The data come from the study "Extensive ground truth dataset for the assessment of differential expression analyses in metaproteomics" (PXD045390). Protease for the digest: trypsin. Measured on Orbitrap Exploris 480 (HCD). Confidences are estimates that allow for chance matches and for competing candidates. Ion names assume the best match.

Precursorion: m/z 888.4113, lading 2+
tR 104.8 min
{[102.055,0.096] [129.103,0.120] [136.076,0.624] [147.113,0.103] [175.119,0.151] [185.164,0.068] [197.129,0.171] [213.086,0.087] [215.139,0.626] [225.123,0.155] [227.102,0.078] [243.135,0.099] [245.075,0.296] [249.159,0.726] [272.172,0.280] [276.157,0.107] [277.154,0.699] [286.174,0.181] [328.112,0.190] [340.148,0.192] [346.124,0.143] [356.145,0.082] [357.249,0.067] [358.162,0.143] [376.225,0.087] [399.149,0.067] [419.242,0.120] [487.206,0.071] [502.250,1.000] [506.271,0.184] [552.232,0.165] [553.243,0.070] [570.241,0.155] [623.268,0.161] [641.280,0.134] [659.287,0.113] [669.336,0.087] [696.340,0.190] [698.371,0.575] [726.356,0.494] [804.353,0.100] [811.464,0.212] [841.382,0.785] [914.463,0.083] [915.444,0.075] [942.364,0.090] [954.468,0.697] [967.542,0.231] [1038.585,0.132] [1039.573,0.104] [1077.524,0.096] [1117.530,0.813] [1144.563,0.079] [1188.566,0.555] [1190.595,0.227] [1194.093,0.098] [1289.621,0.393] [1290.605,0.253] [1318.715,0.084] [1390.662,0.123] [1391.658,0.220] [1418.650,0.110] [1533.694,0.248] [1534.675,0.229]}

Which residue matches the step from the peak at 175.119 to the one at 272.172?
The residue mass of proline (P) is 97.053, which matches the gap of 97.053.

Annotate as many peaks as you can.
175.119 y1, 272.172 y2, 419.242 y3, 506.271 y4, 669.336 y5, 726.356 y6, 841.382 y7, 954.468 y8, 1117.530 y9, 1188.566 y10, 1289.621 y11, 1418.650 y12, 1533.694 y13, 243.135 b2, 358.162 b3, 487.206 b4, 659.287 b6, 225.123 b2-H2O, 340.148 b3-H2O, 570.241 b5-H2O, 641.280 b6-H2O, 804.353 b7-H2O, 102.055 a1, 215.139 a2, 245.075 DE internal, 328.112 DET-H2O internal, 346.124 DET internal, 136.076 immonium Y

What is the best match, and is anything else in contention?
#1 EIDETAYIDGYSFPR 0.99
Another precursor seems to contribute: YLVTDDDRVIM(ox)ASEAGVLPVPEEK/3 at m/z 888.11, with 147.113 y1, 276.157 y2, 277.154 b2, 376.225 b3, 502.250 y4, 698.371 y6, 967.542 y9, 1038.585 y10, 1077.524 b9